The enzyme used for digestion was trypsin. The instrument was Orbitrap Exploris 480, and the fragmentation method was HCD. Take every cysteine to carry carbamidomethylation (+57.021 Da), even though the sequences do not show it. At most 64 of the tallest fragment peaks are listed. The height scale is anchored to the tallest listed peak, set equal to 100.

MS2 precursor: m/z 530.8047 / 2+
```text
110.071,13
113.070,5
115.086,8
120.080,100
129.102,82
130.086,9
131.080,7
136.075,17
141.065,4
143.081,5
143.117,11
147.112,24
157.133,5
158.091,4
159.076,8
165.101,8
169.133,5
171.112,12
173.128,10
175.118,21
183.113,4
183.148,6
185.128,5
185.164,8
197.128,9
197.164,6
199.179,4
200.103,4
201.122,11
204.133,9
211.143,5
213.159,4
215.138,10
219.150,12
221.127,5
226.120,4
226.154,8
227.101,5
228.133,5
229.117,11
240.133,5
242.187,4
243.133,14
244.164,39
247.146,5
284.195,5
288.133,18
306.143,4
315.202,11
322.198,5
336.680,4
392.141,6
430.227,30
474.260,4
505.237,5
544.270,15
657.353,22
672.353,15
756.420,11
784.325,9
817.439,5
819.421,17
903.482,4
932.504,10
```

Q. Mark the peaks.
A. 120.08 -> immonium F | 129.10 -> y1-H2O | 130.09 -> y1-NH3 | 147.11 -> y1 | 226.15 -> y2-H2O | 242.19 -> b2 | 244.16 -> y2 | 315.20 -> y3 | 336.68 -> y6++ | 392.14 -> FDE internal | 672.35 -> y6 | 817.44 -> b7 | 819.42 -> y7 | 932.50 -> y8

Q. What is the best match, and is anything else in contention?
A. KLFDEIAPK (confidence 99%)

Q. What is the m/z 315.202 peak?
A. It is y3 at m/z 315.202: the last 3 residues (APK), charge 1+.

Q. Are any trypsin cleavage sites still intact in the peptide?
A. Missed after K1; count 1.